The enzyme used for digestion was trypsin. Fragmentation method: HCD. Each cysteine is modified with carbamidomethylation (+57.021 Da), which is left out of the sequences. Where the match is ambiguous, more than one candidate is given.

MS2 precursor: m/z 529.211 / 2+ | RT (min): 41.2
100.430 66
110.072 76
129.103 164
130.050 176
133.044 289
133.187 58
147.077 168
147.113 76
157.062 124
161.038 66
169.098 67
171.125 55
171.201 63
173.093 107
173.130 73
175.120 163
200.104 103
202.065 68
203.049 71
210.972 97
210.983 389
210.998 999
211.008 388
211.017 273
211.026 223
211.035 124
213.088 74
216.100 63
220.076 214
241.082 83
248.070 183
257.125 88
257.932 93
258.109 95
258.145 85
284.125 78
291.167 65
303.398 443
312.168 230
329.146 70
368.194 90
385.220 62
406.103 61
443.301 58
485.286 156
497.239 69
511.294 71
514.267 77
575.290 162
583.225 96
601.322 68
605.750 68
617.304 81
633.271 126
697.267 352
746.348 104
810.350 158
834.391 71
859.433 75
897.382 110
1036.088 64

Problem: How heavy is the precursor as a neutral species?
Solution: The expression (m/z − 1.00728) × 2 evaluates to 1056.407 Da.

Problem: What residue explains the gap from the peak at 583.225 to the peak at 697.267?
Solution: A gap of 114.042 fits asparagine (N), residue mass 114.043.

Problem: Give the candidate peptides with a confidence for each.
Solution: CSLNCM(+15.99)EK [secure]

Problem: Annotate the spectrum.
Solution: 129.103 y1-18, 133.044 a1, 147.113 y1, 220.076 a2, 248.070 b2, 258.145 y2-18, 583.225 y4, 633.271 y5-64, 697.267 y5, 746.348 y6-64, 810.350 y6, 897.382 y7

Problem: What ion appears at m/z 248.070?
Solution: m/z: 248.070 | Ion: b2 | Description: the first 2 residues (CS), charge 1+